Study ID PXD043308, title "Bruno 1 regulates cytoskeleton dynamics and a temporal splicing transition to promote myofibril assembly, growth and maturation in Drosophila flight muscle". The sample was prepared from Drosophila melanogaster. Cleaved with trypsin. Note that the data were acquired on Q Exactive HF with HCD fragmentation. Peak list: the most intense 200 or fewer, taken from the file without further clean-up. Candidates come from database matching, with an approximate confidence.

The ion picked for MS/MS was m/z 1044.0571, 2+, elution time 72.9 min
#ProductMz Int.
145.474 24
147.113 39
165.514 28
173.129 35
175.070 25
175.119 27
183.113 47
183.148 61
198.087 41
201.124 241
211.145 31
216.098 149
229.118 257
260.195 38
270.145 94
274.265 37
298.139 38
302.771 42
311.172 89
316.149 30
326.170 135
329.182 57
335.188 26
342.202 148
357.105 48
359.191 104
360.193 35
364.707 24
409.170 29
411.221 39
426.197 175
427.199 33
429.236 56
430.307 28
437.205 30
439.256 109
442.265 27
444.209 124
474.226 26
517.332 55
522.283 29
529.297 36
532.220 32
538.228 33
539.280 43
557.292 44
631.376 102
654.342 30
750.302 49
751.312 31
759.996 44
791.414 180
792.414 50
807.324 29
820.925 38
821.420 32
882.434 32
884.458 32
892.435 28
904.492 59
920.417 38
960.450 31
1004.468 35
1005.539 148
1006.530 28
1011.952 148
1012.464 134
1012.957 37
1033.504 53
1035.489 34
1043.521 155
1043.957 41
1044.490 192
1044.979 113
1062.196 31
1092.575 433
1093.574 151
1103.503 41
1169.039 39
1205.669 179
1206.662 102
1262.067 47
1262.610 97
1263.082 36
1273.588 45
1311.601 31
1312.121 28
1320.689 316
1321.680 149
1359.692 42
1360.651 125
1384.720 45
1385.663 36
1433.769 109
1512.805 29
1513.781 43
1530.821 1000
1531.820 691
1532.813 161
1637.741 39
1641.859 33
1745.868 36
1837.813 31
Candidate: IDISQPIDISTLC(cam)NSGLLK [confident]
Mods: carbamidomethylation on C13
Theoretical neutral mass: 2086.0980 Da
Explained intensity: 63%
Bonds covered: 16 of 18
Source protein: Large ribosomal subunit protein uL15m (mRpL15, Q8T9L3)
Organism: Drosophila melanogaster
Order not shown by the fragments: I1-D2, G16-L17
Matched peaks:
147.113	y1+ +K
260.195	y2+ +L
430.307	y4+ +GL
517.332	y5+ +S
631.376	y6+ +N
791.414	y7+ +C(cam)
904.492	y8+ +L
1005.539	y9+ +T
1092.575	y10+ +S
1205.669	y11+ +I
1320.689	y12+ +D
1433.769	y13+ +I
1530.821	y14+ +P
229.118	b2+ +ID
342.202	b3+ +I
429.236	b4+ +S
557.292	b5+ +Q
654.342	b6+ +P
1512.805	y14-H2O+
1513.781	y14-NH3+
1641.859	y15-NH3+
820.925	y15-H2O++
411.221	b4-H2O+
539.280	b5-H2O+
201.124	a2+
529.297	a5+
183.148	int. PI-CO
198.087	int. SQ-H2O
211.145	int. PI
216.098	int. SQ
298.139	int. DIS-H2O
311.172	int. ISQ-H2O
316.149	int. DIS
326.170	int. PID
329.182	int. ISQ
439.256	int. PIDI
444.209	int. DISQ
792.414	y7+ M+1
821.420	y15-H2O++ M+1
1093.574	y10+ M+1
1531.820	y14+ M+1
1532.813	y14+ M+2